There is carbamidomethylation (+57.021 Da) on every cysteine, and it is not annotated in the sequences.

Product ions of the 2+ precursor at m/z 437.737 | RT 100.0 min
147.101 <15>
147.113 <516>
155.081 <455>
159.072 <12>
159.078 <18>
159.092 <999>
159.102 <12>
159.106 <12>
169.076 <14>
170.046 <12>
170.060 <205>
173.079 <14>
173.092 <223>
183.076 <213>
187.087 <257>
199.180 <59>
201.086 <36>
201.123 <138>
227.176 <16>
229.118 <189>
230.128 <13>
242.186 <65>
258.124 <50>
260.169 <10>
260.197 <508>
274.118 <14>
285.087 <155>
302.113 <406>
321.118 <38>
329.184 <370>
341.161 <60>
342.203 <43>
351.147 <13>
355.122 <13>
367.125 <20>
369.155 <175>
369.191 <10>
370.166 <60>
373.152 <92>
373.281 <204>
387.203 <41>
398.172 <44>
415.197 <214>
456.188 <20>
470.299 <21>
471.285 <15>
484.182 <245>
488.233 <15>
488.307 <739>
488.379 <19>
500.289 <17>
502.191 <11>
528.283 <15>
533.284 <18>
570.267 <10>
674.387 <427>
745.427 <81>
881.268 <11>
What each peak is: 147.11 [y1], 159.09 [immonium W], 173.09 [a2], 183.08 [b2-H2O], 199.18 [int II-CO], 201.09 [b2], 201.12 [int DI-CO], 227.18 [int II], 229.12 [int DI], 230.13 [int AW-CO], 242.19 [y2-H2O], 258.12 [int AW], 260.20 [y2], 274.12 [int WD-CO], 302.11 [int WD], 329.18 [y5-NH3^2], 342.20 [int DII], 369.16 [b3-H2O], 373.15 [int AWD], 373.28 [y3], 415.20 [int WDI], 470.30 [y4-H2O], 471.29 [y4-NH3], 484.18 [b4-H2O], 488.31 [y4], 502.19 [b4], 528.28 [int WDII], 674.39 [y5], 745.43 [y6]
Sequences that fit:
1) EAWDIIK, probability 0.99
Elemental formula: C41H63N9O12 | Intensity explained: 79% | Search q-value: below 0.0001 | Source protein: Acyl-coenzyme A dehydrogenase (B9G79_08260, A0A1Z3N7Y6) | Protein's organism: Bdellovibrio bacteriovorus | Order not shown by the fragments: none

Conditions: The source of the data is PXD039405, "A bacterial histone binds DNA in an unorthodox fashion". Experimental condition: organism: Bdellovibrio bacteriovorus; material: cells; extract: whole cell extract; method: Q Exactive, HCD, 120 min gradient. Digestion of the proteins employed trypsin. Frag. method: HCD.